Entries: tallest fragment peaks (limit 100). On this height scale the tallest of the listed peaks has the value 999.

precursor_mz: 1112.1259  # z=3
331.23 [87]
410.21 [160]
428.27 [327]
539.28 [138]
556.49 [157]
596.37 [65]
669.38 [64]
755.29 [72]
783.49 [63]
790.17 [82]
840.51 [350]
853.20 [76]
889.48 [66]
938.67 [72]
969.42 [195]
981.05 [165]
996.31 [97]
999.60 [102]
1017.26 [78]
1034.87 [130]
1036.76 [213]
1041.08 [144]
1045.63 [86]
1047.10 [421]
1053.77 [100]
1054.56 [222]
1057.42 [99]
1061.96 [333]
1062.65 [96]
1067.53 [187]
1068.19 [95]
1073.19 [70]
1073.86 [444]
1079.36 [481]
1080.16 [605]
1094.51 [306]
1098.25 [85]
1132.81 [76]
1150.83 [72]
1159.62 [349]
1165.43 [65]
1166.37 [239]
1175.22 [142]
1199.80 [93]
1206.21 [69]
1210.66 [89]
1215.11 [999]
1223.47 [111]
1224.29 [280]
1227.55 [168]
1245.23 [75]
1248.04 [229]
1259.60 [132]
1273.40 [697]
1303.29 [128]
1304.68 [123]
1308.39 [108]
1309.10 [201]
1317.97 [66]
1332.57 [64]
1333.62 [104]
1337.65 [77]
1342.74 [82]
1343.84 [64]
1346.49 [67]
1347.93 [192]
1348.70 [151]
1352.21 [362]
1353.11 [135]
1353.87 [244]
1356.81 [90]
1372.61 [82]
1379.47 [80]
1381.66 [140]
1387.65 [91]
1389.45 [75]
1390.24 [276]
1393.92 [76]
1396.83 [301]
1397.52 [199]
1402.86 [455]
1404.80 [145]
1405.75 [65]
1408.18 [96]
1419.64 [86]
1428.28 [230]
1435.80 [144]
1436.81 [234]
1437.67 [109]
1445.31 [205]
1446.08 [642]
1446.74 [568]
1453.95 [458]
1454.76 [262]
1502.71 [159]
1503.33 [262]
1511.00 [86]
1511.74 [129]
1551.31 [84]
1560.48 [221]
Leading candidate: TNDLSTSAVQLDEFHS(ph)S(ph)DEEEGNLQPSPK - confident, 99%
Formula: C132H206N36O61P2
Calculated monoisotopic mass: 3333.3599 Da
Cleavages seen: 19 of 28
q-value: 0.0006
Observed mass: 3333.356 Da
Order taken from the database: T1-N2, D3-L4, L11-E13, F14-S16, S27-K29
What each peak is:
y(3)	331.23
y(4)-H2O	410.21
y(4)	428.27
y(5)-NH3	539.28
y(5)	556.49
y(6)	669.38
y(13) 2+	755.29
y(7)	783.49
b(8) or y(14)-H3PO4 2+	790.17
y(8)	840.51
b(9)	889.48
y(9)	969.42
y(16) 2+	981.05
y(17) 2+ or b(18)-H2O 2+	1045.63
b(18) 2+	1054.56
p-H3PO4 3+	1079.36
y(19) 2+	1159.62
y(20) 2+	1223.47
y(21)-H3PO4 2+	1224.29
b(21) 2+	1248.04
y(22)-H3PO4 2+	1259.60
y(21) 2+	1273.40
y(23)-H3PO4 2+	1303.29
y(22) 2+	1308.39
b(23) 2+	1333.62
y(12)	1342.74
y(12) iso1	1343.84
y(23) 2+	1352.21
y(24)-H3PO4 2+	1353.87
b(24) 2+	1390.24
y(24) 2+	1402.86
y(25) 2+	1446.08
b(26) 2+ or y(26) 2+	1502.71
y(27) 2+	1560.48

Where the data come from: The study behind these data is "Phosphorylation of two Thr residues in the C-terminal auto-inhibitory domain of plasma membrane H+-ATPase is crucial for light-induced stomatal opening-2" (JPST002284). The sample derives from Arabidopsis thaliana. Experimental condition: material: guard cell protoplasts; extract: phosphopeptide enrichment (HAMMOC titania). The peptides come from proteins digested with trypsin. Acquisition was done on LTQ Orbitrap. The fragment scans are low resolution (about ±0.5 m/z).